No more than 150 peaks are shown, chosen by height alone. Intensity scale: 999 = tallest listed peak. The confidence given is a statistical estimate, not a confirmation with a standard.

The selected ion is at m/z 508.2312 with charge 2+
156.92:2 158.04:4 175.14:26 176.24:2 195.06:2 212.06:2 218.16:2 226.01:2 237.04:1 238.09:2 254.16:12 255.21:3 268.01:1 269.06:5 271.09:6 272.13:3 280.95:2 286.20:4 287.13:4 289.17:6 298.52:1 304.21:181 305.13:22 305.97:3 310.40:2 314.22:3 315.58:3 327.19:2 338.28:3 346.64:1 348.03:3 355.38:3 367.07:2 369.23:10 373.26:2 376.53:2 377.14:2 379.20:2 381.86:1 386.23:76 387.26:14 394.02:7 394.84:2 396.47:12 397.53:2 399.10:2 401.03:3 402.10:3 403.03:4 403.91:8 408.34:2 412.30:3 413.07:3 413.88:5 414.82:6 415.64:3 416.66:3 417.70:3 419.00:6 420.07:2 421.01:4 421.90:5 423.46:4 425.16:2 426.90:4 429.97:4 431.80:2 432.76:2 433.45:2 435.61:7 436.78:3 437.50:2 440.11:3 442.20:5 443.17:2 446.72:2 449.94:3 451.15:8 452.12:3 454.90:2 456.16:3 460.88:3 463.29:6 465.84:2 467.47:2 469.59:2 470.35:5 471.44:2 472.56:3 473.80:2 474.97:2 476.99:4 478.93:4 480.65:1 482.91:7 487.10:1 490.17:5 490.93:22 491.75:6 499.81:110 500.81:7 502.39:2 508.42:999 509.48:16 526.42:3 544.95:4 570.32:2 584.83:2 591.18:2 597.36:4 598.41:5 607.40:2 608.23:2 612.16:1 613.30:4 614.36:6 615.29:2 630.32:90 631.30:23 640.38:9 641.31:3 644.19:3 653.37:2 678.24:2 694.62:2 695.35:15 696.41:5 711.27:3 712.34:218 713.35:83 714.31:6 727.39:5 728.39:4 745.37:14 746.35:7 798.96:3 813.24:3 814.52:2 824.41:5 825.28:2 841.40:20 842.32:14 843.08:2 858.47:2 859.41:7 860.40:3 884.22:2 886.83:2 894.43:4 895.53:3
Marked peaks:
m/z 175.14: y1 +R
m/z 304.21: y2 +E
m/z 630.32: y5 +PND
m/z 745.37: y6 +D
m/z 386.23: b3 +NRD
m/z 712.34: b6 +PND
m/z 841.40: b7 +E
m/z 727.39: y6-H2O
m/z 254.16: b2-NH3
m/z 369.23: b3-NH3
m/z 695.35: b6-NH3
m/z 824.41: b7-NH3
m/z 387.26: b3 isotope
m/z 631.30: y5 isotope
m/z 696.41: b6-NH3 isotope
m/z 713.35: b6 isotope
m/z 746.35: y6 isotope
m/z 825.28: b7-NH3 isotope
m/z 842.32: b7 isotope
Call: NRDPNDER (prob. 0.99)
Calculated monoisotopic mass: 1014.4479 Da | Share of listed intensity explained: 34% | Backbone bonds with an ion: 4 of 7 | Measured neutral mass: 1014.448 Da

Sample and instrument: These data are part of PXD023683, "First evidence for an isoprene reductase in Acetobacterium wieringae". Sample details: organism: enrichment culture (Acetobacterium wieringae and Comamonas sp.); material: cells; medium: H2/bicarbonate minimal medium; treatment: isoprene; time: 10 days. The digestion used trypsin. MS instrument: Orbitrap Fusion Lumos | fragmentation: HCD. Fragments were measured at unit resolution, so match them within 0.5 m/z.